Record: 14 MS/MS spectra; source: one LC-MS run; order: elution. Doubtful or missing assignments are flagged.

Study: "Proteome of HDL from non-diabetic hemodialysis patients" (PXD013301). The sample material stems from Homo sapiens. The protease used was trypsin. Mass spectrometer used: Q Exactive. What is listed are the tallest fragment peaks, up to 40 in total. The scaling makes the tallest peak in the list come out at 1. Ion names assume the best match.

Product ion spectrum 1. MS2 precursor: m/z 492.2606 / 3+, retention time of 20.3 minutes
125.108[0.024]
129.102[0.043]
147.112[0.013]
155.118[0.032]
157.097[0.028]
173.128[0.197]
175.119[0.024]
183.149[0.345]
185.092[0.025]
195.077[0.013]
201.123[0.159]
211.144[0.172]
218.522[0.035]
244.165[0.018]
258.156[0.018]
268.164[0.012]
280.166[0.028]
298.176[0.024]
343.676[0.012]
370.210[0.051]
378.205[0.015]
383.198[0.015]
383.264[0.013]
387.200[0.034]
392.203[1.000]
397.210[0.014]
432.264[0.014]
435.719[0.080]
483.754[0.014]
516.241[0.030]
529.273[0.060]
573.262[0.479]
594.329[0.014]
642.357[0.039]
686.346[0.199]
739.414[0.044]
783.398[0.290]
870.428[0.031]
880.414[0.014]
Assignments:
183.149 → a2
211.144 → b2
129.102 → y1-H2O
378.205 → y6(2+)
397.210 → b4
147.112 → y1
268.164 → y4(2+)
Call: LPADHVSGYLQFK (confidence 40%)

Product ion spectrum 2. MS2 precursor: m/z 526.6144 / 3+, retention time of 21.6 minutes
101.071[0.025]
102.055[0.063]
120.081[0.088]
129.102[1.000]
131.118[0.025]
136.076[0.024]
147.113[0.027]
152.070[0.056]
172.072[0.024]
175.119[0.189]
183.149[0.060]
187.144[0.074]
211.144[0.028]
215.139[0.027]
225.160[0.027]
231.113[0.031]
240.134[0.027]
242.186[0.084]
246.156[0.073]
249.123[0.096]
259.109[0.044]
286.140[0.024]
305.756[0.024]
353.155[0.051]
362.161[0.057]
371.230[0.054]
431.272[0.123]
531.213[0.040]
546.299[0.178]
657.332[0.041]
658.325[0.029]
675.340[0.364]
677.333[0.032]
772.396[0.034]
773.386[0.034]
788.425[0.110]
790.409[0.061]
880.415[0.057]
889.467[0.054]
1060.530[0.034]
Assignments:
675.340 → y5
175.119 → y1
546.299 → y4
431.272 → y3
788.425 → y6
120.081 → immonium F
242.186 → b2
187.144 → internal-TL-CO
246.156 → y2
102.055 → immonium E
790.409 → b7
371.230 → b3
889.467 → y7
657.332 → y5-H2O
772.396 → b7-H2O
1060.530 → y9
773.386 → b7-NH3
225.160 → b2-NH3
215.139 → internal-TL
172.072 → internal-GN
Call: LKEFGNTLEDK[Carbamidomethyl]AR (confidence 70%)

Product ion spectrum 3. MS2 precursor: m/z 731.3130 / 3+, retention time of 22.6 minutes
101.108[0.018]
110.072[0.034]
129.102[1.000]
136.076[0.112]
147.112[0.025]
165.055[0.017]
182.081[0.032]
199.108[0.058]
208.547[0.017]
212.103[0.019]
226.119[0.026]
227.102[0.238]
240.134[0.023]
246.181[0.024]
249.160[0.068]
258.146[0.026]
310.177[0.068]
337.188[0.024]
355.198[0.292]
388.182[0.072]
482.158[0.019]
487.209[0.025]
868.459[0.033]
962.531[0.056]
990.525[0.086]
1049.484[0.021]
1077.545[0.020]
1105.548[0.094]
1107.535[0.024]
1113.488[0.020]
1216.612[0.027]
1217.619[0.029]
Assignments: none made
Call: unknown

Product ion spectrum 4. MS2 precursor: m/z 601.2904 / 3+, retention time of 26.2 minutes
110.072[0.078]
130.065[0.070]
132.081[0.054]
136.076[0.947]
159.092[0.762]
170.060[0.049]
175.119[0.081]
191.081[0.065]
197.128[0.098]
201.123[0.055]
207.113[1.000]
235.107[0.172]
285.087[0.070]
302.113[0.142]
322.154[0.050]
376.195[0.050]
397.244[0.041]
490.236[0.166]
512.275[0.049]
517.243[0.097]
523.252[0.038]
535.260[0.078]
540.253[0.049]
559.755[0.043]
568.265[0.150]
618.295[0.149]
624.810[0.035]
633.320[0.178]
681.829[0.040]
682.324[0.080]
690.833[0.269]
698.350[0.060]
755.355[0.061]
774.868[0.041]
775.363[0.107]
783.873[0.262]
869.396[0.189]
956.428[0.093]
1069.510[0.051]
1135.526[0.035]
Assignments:
136.076 → immonium Y
633.320 → b11(2+)
568.265 → b10-NH3(2+)
175.119 → y1
201.123 → b2
376.195 → y3
624.810 → b11-NH3(2+)
1135.526 → b10-NH3
Call: SLYRTLSDESIC[Carbamidomethyl]SNR isolated at M+1 (confidence 40%)

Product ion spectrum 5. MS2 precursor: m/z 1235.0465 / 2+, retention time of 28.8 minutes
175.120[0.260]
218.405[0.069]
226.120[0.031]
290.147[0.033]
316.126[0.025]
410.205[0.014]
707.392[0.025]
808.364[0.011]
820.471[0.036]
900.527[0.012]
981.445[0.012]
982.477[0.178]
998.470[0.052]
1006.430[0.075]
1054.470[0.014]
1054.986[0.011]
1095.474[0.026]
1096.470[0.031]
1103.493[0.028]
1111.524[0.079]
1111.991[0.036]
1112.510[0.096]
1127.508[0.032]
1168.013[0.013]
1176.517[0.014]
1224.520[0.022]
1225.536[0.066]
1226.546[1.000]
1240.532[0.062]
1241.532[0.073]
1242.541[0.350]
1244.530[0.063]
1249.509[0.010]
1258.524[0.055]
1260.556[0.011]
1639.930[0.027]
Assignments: none made
Call: not identified

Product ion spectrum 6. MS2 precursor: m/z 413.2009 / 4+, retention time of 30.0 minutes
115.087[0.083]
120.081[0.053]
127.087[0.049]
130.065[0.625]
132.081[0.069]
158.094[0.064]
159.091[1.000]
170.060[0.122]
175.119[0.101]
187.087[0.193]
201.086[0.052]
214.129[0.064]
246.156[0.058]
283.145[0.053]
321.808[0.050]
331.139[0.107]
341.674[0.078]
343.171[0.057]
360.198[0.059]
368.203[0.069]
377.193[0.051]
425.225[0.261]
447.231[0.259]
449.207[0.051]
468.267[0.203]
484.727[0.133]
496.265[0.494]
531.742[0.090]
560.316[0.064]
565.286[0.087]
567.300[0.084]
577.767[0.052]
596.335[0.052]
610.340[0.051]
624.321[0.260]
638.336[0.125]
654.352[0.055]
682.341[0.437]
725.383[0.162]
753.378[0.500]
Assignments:
159.091 → immonium W
753.378 → b8
496.265 → b6
682.341 → b7
425.225 → b5
447.231 → y4
468.267 → a6
725.383 → a8
484.727 → y9(2+)
175.119 → y1
341.674 → b7(2+)
368.203 → b4
560.316 → y5
214.129 → b2
158.094 → y1-NH3
360.198 → y3
246.156 → y2
343.171 → y3-NH3
577.767 → y10(2+)
449.207 → y8(2+)
377.193 → b8(2+)
Call: RGPGGAWAAEVISNAR + a calcium ion in place of two protons (+37.947 Da) (site open) (confidence 90%)
Species: Homo sapiens

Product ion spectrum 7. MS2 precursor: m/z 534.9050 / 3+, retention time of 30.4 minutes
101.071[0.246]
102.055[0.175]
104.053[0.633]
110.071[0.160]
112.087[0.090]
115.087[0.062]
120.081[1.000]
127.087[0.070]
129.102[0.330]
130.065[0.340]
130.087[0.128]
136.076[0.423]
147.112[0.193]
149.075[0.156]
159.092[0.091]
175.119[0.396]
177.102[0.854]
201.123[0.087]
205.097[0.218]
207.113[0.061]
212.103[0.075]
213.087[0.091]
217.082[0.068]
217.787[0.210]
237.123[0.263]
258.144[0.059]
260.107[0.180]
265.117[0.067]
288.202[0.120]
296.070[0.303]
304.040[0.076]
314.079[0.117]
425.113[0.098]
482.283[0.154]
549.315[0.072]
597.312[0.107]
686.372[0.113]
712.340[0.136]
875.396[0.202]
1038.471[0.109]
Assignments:
120.081 → immonium F
177.102 → a2
104.053 → immonium M
136.076 → immonium Y
175.119 → y1
237.123 → internal-TY-CO
101.071 → immonium Q
205.097 → b2
875.396 → y6
260.107 → internal-MQ
110.071 → immonium H
482.283 → y3
712.340 → y5
288.202 → y2
1038.471 → y7
597.312 → y4
112.087 → immonium R-NH3
265.117 → internal-TY
Call: GFMQTYYDDH[Carbamidomethyl]LR (confidence 75%)

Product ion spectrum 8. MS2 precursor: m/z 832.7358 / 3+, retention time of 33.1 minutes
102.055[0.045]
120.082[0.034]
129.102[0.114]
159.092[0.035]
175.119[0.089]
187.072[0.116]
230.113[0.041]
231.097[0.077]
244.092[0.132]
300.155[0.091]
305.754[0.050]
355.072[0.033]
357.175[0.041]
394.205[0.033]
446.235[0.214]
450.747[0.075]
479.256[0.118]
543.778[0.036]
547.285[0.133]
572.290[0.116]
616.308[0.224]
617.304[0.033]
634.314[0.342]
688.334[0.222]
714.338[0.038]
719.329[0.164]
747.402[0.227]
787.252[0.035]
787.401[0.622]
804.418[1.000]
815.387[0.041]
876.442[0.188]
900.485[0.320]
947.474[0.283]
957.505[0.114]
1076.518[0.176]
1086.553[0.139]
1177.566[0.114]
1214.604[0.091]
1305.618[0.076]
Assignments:
787.401 → b7
900.485 → b8
616.308 → y11(2+)
688.334 → b6
129.102 → y1-H2O
300.155 → b3
102.055 → immonium E
159.092 → immonium W
617.304 → b5
Call: GLEW[Dioxidation]VAVISYDGSNKYYADSVK (confidence 40%)

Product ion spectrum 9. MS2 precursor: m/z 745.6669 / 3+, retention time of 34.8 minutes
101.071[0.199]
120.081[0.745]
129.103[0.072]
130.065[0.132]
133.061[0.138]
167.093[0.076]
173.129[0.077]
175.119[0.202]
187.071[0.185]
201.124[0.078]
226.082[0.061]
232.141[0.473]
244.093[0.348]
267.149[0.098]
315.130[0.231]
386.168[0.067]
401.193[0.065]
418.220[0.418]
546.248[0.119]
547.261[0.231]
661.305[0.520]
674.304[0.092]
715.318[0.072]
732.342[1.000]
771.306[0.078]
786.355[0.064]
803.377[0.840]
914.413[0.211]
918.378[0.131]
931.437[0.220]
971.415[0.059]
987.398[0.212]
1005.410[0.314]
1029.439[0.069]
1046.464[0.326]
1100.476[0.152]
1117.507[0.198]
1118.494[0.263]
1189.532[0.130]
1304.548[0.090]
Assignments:
732.342 → y6
803.377 → y7
120.081 → immonium F
661.305 → y5
232.141 → y2
418.220 → y3
244.093 → internal-DQ
1046.464 → y9
1005.410 → b9
1118.494 → b10
315.130 → internal-ADQ
547.261 → y4
931.437 → y8
987.398 → b9-H2O
914.413 → y8-NH3
175.119 → y1
101.071 → immonium Q
1117.507 → y10
187.071 → internal-AD
1100.476 → b10-H2O
918.378 → b8
1189.532 → b11
546.248 → b4
674.304 → b6
1304.548 → b12
201.124 → internal-SL
173.129 → internal-SL-CO
715.318 → y6-NH3
1029.439 → y9-NH3
386.168 → internal-ADQA
401.193 → y3-NH3
786.355 → y7-NH3
Call: [Carbamidomethyl]-FFGHGAEDSLADQAANEWGR (confidence 35%); FFGH[Carbamidomethyl]GAEDSLADQAANEWGR (confidence 30%)
Same sequence; the site is what is uncertain.

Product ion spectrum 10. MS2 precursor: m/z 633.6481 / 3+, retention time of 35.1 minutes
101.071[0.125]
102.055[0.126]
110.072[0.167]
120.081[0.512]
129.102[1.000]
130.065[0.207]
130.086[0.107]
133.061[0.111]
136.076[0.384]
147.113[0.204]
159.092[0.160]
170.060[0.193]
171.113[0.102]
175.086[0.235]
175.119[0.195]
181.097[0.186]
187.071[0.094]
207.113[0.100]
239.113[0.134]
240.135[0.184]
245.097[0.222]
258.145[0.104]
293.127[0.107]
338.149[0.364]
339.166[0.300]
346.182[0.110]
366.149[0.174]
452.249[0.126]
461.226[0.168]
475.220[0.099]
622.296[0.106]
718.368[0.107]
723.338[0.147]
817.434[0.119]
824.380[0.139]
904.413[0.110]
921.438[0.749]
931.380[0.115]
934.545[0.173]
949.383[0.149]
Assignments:
921.438 → y8
120.081 → immonium F
136.076 → immonium Y
338.149 → a2
175.086 → a1
175.119 → y1
240.135 → internal-EK-H2O
366.149 → b2
461.226 → y8(2+)
159.092 → immonium W
723.338 → y6
824.380 → y7
102.055 → immonium E
904.413 → y8-NH3
346.182 → y3
622.296 → y5
258.145 → internal-EK
475.220 → y4
Call: W[Oxidation]YEIEKIPTTFENGR (confidence 60%)

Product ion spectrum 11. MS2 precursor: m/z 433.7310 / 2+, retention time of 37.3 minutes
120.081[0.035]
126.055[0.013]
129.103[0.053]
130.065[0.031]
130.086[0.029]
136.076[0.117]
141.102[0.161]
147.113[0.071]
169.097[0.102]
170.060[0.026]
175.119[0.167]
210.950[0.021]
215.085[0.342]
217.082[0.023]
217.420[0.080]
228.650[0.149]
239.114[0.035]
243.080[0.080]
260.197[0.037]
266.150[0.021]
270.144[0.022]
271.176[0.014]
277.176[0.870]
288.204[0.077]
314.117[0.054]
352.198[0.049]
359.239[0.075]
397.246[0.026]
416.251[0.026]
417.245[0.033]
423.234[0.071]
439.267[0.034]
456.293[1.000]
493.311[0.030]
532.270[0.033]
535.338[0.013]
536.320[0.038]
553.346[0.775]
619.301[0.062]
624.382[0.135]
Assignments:
456.293 → y4
277.176 → y5(2+)
553.346 → y5
215.085 → a2
175.119 → y1
141.102 → internal-AP-CO
228.650 → y4(2+)
624.382 → y6
169.097 → internal-AP
243.080 → b2
288.204 → y2
359.239 → y3
314.117 → b3
536.320 → y5-NH3
439.267 → y4-NH3
266.150 → internal-APP
271.176 → y2-NH3
Call: C[Pyro-carbamidomethyl]VAPPALR (confidence 75%)

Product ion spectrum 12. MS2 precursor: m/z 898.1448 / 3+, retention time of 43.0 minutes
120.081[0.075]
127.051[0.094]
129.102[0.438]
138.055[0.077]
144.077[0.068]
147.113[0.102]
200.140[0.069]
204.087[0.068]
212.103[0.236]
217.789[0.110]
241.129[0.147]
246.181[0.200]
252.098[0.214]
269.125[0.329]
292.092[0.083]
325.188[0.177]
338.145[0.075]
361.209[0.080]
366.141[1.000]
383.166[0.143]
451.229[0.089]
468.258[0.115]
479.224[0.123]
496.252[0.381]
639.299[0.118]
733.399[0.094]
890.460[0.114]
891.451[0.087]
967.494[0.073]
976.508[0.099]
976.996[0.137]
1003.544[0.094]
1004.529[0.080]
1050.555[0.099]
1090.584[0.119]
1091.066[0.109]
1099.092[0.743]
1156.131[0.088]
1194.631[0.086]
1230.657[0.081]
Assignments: none made
Call: none found

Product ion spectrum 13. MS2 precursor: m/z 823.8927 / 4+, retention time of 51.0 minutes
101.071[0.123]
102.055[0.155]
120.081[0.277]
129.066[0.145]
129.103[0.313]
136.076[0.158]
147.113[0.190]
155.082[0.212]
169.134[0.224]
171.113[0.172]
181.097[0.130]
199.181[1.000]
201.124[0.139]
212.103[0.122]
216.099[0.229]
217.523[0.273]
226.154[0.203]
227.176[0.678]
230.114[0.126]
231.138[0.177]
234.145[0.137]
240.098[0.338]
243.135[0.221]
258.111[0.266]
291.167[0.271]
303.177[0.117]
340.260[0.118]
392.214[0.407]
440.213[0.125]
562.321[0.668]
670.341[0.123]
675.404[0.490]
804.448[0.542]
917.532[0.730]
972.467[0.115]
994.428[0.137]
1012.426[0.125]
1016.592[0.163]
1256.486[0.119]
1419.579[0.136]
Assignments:
129.103 → y1-H2O
120.081 → immonium F
155.082 → a2
147.113 → y1
136.076 → immonium Y
102.055 → immonium E
994.428 → b9-H2O
1012.426 → b9
440.213 → b4
101.071 → immonium Q
212.103 → y3(2+)
Call: Q[Ammonia-loss]AKEPC[Carbamidomethyl]VESLVSQYFQTVTDYGKDLM[Oxidation]EK (confidence 25%)

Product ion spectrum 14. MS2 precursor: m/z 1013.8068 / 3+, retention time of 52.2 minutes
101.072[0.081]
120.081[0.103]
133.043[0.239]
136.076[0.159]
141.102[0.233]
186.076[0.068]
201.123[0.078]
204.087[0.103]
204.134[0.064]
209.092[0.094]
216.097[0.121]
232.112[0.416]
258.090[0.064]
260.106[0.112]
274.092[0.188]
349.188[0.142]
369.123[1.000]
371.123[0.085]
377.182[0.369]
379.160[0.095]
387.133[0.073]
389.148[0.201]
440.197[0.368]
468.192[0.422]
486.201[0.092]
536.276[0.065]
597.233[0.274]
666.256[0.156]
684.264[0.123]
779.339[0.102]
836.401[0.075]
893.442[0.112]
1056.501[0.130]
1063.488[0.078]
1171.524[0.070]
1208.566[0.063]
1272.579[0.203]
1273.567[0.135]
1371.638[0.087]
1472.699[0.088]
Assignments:
369.123 → b3-H2O
468.192 → b4-H2O
232.112 → internal-C[Carbamidomethyl]V-CO
377.182 → internal-FQT
597.233 → b5-H2O
133.043 → immonium C(cam)
1272.579 → y10
389.148 → internal-C[Carbamidomethyl]VE
136.076 → immonium Y
1056.501 → y8
684.264 → b6-H2O
216.097 → internal-SQ
893.442 → y7
260.106 → internal-C[Carbamidomethyl]V
120.081 → immonium F
379.160 → internal-SQY
209.092 → b2-H2O
486.201 → b4
1472.699 → y12
1371.638 → y11
101.072 → immonium Q
1063.488 → y17(2+)
201.123 → internal-SL
387.133 → b3
1171.524 → y9
536.276 → y4
258.090 → internal-PC[Carbamidomethyl]
Call: EPC[Carbamidomethyl]VESLVSQYFQTVTDYGK[Carbamidomethyl]DLM[Oxidation]EK (confidence 25%); EPC[Carbamidomethyl]VESLVSQYFQTVTDYGKD[Carbamidomethyl]LM[Oxidation]EK (confidence 10%)
Same sequence; the site is what is uncertain.